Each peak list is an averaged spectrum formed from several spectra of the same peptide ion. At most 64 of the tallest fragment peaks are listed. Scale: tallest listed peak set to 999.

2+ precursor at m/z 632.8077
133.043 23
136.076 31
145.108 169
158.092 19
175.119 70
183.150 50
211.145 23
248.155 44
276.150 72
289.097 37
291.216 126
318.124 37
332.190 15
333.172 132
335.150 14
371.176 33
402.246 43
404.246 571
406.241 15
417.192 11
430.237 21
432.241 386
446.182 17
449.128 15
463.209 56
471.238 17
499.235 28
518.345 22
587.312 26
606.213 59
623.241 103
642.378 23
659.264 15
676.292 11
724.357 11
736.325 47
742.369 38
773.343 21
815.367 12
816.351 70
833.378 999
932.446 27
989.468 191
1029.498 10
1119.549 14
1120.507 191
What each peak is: [(833.378, "y7"), (404.246, "a3"), (432.241, "b3"), (989.468, "y9"), (145.108, "cleaved tag"), (333.172, "b2"), (623.241, "y5"), (276.150, "b1"), (816.351, "y7-NH3"), (175.119, "y1"), (606.213, "y5-NH3"), (463.209, "y4"), (183.150, "int(PI-CO)"), (736.325, "y6"), (248.155, "a1"), (318.124, "y2-NH3"), (289.097, "int(C(+57.02)GA)"), (371.176, "int(PIC(+57.02))"), (499.235, "int(PIC(+57.02)GA)"), (932.446, "y8"), (211.145, "int(PI)"), (133.043, "imm(C(cam))"), (642.378, "b5"), (158.092, "y1-NH3"), (446.182, "y4-NH3"), (659.264, "int(PIC(+57.02)GAC(+57.02))"), (449.128, "int(C(+57.02)GAC(+57.02))"), (335.150, "y2"), (417.192, "y7++")]
Putative peptide: (+144.10)-MGVPIC(+57.02)GAC(+57.02)R [99%]
PTMs: an iTRAQ 4-plex tag on the N-terminus, carbamidomethylation on C6 and carbamidomethylation on C9 | Theoretical neutral mass: 1263.6008 Da | Share of listed intensity explained: 84% | Cleavages seen: 8 of 9

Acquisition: Taxonomy: Plasmodium falciparum. Fragmentation: HCD.